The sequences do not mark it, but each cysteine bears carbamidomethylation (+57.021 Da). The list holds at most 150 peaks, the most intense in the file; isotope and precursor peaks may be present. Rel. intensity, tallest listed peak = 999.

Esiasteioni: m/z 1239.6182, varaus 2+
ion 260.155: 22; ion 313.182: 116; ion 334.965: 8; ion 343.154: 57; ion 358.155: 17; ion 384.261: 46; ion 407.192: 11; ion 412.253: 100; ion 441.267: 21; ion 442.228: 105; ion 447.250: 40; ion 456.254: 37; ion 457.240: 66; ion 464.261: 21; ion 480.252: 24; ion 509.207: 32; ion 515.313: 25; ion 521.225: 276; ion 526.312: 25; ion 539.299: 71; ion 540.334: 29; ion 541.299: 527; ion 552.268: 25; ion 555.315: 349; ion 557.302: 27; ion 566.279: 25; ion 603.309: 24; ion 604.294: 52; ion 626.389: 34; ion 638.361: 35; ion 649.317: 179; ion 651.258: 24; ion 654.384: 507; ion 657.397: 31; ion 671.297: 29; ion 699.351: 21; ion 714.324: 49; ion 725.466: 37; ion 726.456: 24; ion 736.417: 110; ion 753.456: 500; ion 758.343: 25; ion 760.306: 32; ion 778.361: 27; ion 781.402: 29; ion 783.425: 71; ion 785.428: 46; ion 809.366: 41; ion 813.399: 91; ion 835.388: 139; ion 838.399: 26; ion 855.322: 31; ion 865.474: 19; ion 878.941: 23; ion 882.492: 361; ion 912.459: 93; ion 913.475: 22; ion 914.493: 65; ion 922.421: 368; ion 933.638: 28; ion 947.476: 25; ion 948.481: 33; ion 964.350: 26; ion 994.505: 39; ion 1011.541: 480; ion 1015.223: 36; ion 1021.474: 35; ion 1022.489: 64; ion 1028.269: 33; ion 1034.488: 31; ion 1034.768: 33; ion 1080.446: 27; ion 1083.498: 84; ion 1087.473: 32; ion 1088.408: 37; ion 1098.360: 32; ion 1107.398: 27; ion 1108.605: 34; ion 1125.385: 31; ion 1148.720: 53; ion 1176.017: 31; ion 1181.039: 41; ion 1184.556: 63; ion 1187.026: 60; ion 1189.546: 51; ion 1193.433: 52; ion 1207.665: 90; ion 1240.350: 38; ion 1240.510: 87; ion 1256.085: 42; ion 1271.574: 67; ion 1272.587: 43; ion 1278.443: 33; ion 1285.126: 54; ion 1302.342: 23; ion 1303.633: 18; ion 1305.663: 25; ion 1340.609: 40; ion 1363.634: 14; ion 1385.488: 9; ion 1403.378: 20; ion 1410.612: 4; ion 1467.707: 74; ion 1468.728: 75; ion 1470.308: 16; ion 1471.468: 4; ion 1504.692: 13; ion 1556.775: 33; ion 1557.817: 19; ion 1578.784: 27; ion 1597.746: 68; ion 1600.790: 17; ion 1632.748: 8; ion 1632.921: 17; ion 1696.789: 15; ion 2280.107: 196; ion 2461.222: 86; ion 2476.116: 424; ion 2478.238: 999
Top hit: VVNVEIVEEPVSYVSGEKPEEF (confident, 99%)
Modifications: none; Monoisotopic mass: 2477.2214 Da; Mass error: +0.2 ppm; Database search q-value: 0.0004; Observed mass: 2477.222 Da; Specificity: one end was not made by the enzyme
Ions assigned: 313.182 b3, 384.261 a4, 407.192 int(YVSG), 412.253 b4, 442.228 int(VNVE), 521.225 y4, 541.299 b5, 626.389 a6, 649.317 y5, 654.384 b6, 736.417 b7-NH3, 753.456 b7, 778.361 y6, 835.388 y7, 865.474 b8-NH3, 882.492 b8, 922.421 y8, 994.505 b9-NH3, 1011.541 b9, 1021.474 y9, 1108.605 b10, 1184.556 y10, 1207.665 b11, 1271.574 y11, 1272.587 y11 13C, 1467.707 y13, 2280.107 y20, 2478.238 prec

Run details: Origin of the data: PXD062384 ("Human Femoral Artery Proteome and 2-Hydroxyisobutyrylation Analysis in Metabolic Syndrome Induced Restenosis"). Sample source (organism): Homo sapiens. Digested with trypsin. Instrument for these spectra: timsTOF Pro. Processing: isotope clusters collapsed and converted to charge 1; other peaks left as measured.